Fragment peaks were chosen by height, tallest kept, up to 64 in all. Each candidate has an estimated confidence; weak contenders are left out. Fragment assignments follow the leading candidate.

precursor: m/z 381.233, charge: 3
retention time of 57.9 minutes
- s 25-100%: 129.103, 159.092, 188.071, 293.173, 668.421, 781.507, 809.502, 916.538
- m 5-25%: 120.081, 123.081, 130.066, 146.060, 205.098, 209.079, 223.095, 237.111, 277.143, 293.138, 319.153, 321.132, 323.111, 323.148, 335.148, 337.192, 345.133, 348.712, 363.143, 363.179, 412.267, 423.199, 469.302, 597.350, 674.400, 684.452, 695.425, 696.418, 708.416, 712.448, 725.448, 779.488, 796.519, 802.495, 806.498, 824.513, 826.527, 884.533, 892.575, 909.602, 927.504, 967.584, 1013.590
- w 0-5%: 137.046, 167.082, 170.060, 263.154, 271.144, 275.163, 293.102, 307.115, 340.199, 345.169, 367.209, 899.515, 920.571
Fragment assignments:
205.098 → y1
674.400 → y5
802.495 → y6
916.538 → y7
1013.590 → y8
340.199 → b3
725.448 → b6
824.513 → b7
469.302 → b8²⁺
899.515 → y7-NH3
708.416 → b6-NH3
806.498 → b7-H2O
920.571 → b8-NH3
796.519 → a7
597.350 → int PNKTR
696.418 → int PNKTRV
159.092 → imm W
Possible identities: {"KPNKTRVIW": "near certain, 99%"}
Molecular formula: C53H88N16O12
Monoisotopic mass: 1140.6768 Da
Share of listed intensity explained: 30%
Cleavages seen: 7 of 8
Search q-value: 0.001
From protein: Large ribosomal subunit protein eL33 (RPL35A, P18077)
Protein's organism: Homo sapiens
Measured neutral mass: 1140.677 Da
Stretches of unproven order: T5-R6

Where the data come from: The sample was sourced from Homo sapiens. Frozen tumor tissue homogenized in CHAPS lysis buffer; MHC I complexes immunoprecipitated with W6/32 antibody beads, acid-eluted, peptides desalted on C18 stage tips; label-free nanoLC-MS/MS (C18, positive mode) on Q Exactive HF or Orbitrap Exploris 480. The sample: material: lung tumor tissue; clinical group: non-small cell lung carcinoma; extract: MHC class I immunoprecipitation (W6/32), eluted peptides. No enzymatic digestion preceded the measurement of these peptides.